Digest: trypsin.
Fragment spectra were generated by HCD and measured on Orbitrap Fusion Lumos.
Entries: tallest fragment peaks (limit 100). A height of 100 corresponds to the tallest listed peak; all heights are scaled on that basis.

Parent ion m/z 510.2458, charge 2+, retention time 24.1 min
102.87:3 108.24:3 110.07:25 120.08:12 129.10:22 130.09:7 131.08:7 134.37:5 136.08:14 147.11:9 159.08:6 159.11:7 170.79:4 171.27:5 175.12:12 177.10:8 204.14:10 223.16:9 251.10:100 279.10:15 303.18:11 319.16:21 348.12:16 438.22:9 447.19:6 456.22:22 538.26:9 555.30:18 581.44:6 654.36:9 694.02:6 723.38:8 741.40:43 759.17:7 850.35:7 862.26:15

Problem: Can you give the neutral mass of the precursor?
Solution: 1018.477 Da, where the mass equals 2 times (m/z − 1.00728).

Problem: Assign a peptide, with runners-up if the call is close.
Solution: DYSVVHN(deam)GK
Match probability: 0.99

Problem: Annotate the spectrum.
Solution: H immonium at 110.07, y1-H2O+ at 129.10, y1-NH3+ at 130.09, Y immonium at 136.08, y1+ at 147.11, y2+ at 204.14, a2+ at 251.10, b2+ at 279.10, y3+ at 319.16, b3-H2O+ at 348.12, b4-H2O+ at 447.19, y4+ at 456.22, y5-NH3+ at 538.26, y5+ at 555.30, y6+ at 654.36, y7-H2O+ at 723.38, y7+ at 741.40

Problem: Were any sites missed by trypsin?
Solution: Zero.

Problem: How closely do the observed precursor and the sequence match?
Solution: The calculated value is m/z 510.2433, and the resulting error is +5.0 ppm.

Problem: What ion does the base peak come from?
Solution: For m/z 251.10, the assignment is a2+: the first 2 residues (DY), charge 1+, minus CO.

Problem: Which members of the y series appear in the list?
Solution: y1, y2, y3, y4, y5, y6 and y7.